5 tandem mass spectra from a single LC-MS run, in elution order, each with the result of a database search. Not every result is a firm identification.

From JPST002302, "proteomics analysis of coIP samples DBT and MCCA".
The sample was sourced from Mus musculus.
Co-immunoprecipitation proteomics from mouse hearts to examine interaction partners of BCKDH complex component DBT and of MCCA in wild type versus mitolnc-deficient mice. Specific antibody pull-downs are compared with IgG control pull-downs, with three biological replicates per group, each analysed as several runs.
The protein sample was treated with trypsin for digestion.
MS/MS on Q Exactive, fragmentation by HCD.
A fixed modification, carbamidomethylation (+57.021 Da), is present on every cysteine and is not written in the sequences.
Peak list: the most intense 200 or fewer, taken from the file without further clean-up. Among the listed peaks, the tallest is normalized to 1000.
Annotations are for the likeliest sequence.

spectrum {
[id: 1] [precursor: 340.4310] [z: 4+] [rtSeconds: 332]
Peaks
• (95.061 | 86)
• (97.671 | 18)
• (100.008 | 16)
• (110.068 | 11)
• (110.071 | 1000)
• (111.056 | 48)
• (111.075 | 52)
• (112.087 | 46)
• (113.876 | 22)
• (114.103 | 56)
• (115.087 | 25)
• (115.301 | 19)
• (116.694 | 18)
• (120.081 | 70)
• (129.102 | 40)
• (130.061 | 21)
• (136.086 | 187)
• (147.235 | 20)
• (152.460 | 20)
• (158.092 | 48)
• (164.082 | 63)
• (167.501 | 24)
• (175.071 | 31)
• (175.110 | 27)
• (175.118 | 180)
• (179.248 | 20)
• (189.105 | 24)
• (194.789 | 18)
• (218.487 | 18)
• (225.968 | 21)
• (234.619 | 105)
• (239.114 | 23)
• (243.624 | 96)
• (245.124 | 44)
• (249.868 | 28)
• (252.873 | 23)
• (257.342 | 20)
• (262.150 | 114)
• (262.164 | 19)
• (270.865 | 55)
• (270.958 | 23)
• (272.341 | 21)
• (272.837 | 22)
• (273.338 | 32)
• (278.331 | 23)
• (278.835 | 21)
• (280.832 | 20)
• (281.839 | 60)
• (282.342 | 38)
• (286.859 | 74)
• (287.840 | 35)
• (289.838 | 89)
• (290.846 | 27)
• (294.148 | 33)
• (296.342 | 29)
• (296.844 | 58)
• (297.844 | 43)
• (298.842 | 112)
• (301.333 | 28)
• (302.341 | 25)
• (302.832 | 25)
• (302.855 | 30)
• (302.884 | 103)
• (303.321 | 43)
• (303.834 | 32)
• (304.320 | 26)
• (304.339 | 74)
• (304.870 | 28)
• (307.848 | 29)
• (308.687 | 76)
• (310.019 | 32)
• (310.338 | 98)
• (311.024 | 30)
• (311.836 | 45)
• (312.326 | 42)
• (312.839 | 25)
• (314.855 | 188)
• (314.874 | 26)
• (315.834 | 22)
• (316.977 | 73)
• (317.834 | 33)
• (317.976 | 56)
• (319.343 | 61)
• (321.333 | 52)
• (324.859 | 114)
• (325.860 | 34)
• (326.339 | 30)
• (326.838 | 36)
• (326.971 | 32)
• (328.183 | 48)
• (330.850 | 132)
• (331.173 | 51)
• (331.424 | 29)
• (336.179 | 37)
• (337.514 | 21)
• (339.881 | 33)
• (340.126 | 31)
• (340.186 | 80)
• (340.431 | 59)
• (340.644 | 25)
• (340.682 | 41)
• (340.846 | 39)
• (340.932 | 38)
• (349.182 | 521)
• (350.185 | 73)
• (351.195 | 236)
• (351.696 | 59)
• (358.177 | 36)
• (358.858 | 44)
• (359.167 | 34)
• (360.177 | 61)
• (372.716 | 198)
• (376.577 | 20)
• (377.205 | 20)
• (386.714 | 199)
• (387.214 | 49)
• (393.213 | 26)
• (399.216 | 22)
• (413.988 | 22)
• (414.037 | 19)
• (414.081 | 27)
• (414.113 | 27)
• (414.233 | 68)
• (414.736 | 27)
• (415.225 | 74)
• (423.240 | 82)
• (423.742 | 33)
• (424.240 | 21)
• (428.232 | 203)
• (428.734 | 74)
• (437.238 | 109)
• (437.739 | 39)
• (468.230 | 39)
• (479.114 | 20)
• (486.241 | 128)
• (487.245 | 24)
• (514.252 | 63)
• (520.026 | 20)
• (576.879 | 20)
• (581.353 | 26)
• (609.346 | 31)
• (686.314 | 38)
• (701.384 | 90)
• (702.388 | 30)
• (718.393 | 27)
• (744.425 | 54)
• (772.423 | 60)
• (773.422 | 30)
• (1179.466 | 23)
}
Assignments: y1+ +R (175.12); y2+ +S (262.15); y3+ +S (349.18); y4+ +H (486.24); y4++ (243.62); y5++ +T (294.15); y10+++ (377.21); b7+ (772.42); y1-NH3+ (158.09); y2-NH3+ (245.12); y3-H2O+ (331.17); y4-H2O+ (468.23); y4-H2O++ (234.62); a7+ (744.43); precursor++++ (340.43); immonium H (110.07); immonium R-NH3 (112.09); immonium H M+1 (111.08); precursor++++ M+1 (340.68); precursor++++ M+2 (340.93); y3+ M+1 (350.19); y4+ M+1 (487.25); b7+ M+1 (773.42)
Interpretation: TQILQTSTHSSR
Confidence: strong, 90%
Elemental formula: C55H95N19O21
Explained intensity: 32%
Cleavages seen: 6 of 11
Organism: Mus musculus

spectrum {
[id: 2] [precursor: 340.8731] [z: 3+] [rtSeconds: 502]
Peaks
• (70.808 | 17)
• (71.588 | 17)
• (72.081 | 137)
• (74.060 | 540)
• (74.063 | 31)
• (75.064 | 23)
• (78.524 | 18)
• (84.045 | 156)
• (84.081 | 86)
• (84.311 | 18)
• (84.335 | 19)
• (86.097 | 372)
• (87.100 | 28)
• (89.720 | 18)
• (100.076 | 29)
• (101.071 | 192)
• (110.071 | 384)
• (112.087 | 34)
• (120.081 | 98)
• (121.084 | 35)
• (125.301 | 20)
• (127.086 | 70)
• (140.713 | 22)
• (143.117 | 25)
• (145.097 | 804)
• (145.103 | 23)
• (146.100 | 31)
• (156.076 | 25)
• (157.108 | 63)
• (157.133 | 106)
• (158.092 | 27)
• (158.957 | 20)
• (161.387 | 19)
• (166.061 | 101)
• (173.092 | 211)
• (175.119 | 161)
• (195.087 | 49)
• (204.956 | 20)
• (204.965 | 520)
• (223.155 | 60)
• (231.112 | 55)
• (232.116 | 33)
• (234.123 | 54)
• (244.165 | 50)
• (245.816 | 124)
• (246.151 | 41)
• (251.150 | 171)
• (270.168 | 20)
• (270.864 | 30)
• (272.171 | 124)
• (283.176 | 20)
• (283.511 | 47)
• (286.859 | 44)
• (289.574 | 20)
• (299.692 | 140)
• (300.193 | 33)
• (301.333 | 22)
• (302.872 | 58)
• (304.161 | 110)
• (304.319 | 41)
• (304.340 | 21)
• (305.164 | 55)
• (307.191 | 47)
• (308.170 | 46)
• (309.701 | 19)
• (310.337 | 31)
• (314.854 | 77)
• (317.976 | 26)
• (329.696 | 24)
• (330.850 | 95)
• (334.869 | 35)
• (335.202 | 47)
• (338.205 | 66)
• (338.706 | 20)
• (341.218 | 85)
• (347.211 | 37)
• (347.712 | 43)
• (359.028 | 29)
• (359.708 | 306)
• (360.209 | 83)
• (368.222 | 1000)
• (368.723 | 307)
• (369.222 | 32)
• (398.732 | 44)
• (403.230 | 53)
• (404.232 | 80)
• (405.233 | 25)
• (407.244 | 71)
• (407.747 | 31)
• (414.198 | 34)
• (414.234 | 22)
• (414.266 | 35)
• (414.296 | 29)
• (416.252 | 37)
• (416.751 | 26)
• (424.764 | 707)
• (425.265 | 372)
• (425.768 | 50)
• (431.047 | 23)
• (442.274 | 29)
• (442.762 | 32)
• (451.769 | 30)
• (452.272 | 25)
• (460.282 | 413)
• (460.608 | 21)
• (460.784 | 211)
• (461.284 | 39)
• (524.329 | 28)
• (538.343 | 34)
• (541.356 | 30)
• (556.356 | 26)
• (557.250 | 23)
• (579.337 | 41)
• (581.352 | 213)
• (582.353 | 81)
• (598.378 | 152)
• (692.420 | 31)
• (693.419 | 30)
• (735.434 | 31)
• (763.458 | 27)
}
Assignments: y1+ +R (175.12); y2+ +P (272.17); y4+ +LR (541.36); y5+ +G (598.38); y5++ (299.69); y6+ +H (735.43); y6++ (368.22); y6+++ (245.82); y7++ +L (424.76); y7+++ (283.51); y8++ +A (460.28); y8+++ (307.19); b2+ +TA (173.09); y1-H2O+ (157.11); y1-NH3+ (158.09); y4-NH3+ (524.33); y5-NH3+ (581.35); y6-NH3++ (359.71); y7-NH3++ (416.25); y8-NH3++ (451.77); a1+ (74.06); a2+ (145.10); precursor-H2O+++ (334.87); int(HG) (195.09); int(LH-CO) (223.16); int(LH) (251.15); int(LHG) (308.17); immonium L/I (86.10); immonium H (110.07); immonium R-NH3 (112.09); a1+ M+1 (75.06); immonium L/I M+1 (87.10); a2+ M+1 (146.10); y6+++ M+1 (246.15); y5++ M+1 (300.19); y6-NH3++ M+1 (360.21); y6++ M+1 (368.72); y6++ M+2 (369.22); y7-NH3++ M+1 (416.75); y7++ M+1 (425.27); y7++ M+2 (425.77); y8-NH3++ M+1 (452.27); y8++ M+1 (460.78); y8++ M+2 (461.28); y5-NH3+ M+1 (582.35)
Interpretation: TALHGLRPR
Confidence: very strong, 99%
Elemental formula: C44H77N17O11
Explained intensity: 67%
Cleavages seen: 7 of 8
Organism: Mus musculus

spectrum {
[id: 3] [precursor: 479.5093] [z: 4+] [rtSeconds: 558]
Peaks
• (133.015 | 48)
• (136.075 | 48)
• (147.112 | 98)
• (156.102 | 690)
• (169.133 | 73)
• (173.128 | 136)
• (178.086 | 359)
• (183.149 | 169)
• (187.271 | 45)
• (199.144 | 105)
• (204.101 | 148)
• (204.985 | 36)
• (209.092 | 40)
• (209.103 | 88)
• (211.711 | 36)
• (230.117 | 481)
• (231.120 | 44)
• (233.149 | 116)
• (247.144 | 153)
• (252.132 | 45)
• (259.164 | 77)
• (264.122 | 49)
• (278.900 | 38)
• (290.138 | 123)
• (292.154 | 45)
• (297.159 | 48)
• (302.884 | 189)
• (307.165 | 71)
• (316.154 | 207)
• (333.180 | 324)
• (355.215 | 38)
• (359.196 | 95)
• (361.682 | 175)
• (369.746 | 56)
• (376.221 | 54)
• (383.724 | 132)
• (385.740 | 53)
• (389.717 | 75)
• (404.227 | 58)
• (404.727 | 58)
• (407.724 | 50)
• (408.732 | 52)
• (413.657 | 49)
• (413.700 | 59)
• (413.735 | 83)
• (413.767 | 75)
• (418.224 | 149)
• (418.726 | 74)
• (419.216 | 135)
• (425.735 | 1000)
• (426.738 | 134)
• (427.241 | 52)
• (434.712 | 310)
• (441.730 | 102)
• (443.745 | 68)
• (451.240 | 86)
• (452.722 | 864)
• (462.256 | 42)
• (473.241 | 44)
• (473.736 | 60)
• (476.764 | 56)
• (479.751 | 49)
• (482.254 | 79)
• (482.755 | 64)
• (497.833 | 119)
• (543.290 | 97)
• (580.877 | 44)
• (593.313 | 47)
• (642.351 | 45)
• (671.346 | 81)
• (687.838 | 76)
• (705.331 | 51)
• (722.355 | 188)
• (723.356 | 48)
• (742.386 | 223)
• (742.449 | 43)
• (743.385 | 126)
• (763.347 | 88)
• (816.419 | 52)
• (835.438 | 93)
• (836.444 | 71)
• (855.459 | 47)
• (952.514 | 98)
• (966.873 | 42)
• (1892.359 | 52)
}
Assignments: y1+ +K (147.11); y5+ (543.29); y6+ +Q (671.35); y7+ +A (742.39); y8+ +L (855.46); y9+ +P (952.51); y9++ (476.76); b4+ (451.24); b6+ +AA (593.31); b6++ (297.16); b7+ +E (722.36); b7++ (361.68); b8+ +I (835.44); b8++ (418.22); b9++ +Q (482.25); b7-NH3+ (705.33); b9-H2O++ (473.24); b9-NH3++ (473.74); b8++ M+1 (418.73); b9++ M+1 (482.76); b7+ M+1 (723.36); y7+ M+1 (743.39); b8+ M+1 (836.44)
Interpretation: KGQHAAEIQPLAQSHATK
Confidence: very strong, 99%
Elemental formula: C82H135N27O26
Explained intensity: 20%
Cleavages seen: 10 of 17
Organism: Mus musculus

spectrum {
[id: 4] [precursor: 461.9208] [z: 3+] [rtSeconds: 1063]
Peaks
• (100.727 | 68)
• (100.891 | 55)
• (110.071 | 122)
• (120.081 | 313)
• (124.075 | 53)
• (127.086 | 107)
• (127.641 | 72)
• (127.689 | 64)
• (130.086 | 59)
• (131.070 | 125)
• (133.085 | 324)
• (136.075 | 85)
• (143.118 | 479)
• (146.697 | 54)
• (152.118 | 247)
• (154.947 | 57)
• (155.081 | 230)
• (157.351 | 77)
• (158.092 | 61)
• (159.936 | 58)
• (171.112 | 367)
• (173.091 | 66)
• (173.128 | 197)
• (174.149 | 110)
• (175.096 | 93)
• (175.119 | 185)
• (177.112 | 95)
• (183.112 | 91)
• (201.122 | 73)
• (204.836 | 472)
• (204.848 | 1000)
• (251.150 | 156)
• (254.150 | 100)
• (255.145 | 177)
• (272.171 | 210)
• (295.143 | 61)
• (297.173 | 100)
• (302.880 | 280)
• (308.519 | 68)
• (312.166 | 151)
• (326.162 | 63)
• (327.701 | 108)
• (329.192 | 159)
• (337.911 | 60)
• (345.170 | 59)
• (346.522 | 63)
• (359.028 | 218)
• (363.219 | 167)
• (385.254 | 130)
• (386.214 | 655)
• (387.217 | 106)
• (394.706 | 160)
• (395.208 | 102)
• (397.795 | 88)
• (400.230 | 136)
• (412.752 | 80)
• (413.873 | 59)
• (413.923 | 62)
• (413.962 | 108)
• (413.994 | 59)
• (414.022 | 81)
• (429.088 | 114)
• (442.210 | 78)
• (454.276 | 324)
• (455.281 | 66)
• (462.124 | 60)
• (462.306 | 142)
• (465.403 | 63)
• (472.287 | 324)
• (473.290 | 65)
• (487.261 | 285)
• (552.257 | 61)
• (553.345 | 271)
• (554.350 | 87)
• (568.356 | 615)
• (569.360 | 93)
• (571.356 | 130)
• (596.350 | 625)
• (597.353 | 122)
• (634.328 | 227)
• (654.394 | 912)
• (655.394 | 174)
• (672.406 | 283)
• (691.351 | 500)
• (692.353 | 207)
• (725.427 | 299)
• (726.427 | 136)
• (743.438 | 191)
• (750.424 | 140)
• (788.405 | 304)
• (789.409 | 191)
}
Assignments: y1+ +R (175.12); y3+ +PG (329.19); y4+ +A (400.23); y5+ +S (487.26); y6+ +F (634.33); y7+ +G (691.35); y8+ +P (788.41); y8++ (394.71); b3++ +RAS (158.09); b4+ +A (386.21); b6+ +PL (596.35); b8+ +PG (750.42); y3-NH3+ (312.17); a6+ (568.36); immonium F (120.08); b4+ M+1 (387.22); y8++ M+1 (395.21); a6+ M+1 (569.36); b6+ M+1 (597.35); y7+ M+1 (692.35); y8+ M+1 (789.41)
Interpretation: RASAPLPGFSAPGR
Confidence: very strong, 98%
Elemental formula: C61H98N20O17
Explained intensity: 32%
Cleavages seen: 9 of 13
Organism: Mus musculus

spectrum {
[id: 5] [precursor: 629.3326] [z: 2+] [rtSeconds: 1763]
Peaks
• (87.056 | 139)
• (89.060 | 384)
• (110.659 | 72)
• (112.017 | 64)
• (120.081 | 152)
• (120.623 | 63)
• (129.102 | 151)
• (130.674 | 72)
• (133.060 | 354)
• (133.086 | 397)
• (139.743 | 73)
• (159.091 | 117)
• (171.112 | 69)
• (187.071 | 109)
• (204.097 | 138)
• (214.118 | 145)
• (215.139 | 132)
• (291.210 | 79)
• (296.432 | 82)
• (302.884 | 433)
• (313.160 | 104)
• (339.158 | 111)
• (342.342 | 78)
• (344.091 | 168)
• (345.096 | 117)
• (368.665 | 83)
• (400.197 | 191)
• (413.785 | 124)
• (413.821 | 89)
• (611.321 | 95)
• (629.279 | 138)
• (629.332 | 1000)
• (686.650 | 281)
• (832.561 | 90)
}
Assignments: no assignments
Interpretation: no peptide assigned